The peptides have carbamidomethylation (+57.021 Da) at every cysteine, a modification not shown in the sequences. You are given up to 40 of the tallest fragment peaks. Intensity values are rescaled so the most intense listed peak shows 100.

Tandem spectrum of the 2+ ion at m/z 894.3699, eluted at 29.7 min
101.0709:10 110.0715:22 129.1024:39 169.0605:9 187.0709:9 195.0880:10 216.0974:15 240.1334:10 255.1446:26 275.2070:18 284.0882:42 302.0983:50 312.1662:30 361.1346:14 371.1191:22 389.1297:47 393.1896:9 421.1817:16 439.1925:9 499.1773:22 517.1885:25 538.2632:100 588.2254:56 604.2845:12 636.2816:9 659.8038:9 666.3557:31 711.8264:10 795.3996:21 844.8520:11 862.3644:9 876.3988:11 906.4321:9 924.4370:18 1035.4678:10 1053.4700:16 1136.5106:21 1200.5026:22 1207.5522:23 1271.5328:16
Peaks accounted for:
- 101.0709: imm. Q
- 110.0715: imm. H
- 169.0605: b2-H2O
- 187.0709: b2
- 195.0880: int(GH)
- 216.0974: int(SQ)
- 255.1446: y2
- 284.0882: b3-H2O
- 302.0983: b3
- 312.1662: y3
- 361.1346: a4
- 371.1191: b4-H2O
- 389.1297: b4
- 421.1817: int(PEGH)
- 499.1773: b5-H2O
- 517.1885: b5
- 538.2632: y5
- 588.2254: b6
- 604.2845: y11-CH4SO^2
- 636.2816: y11^2
- 666.3557: y6
- 795.3996: y7
- 906.4321: y8-H2O
- 924.4370: y8
- 1035.4678: y9-H2O
- 1207.5522: y11-CH4SO
Sequence: (fo)-GTDSQAM(ox)EEEKPEGHV - 0.90
Molecular formula: C71H110N20O32S; Calculated mass: 1786.7316 Da; Backbone bonds with an ion: 11 of 15; Precursor neutral mass: 1786.725 Da

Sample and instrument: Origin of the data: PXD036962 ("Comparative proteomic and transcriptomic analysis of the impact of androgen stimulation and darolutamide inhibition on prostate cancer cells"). Organism(s): Homo sapiens. Sample conditions: strain: VCaP; material: prostate cancer cell line. Peptides were produced with trypsin as the protease. How were the spectra acquired? On Q Exactive Plus, using HCD.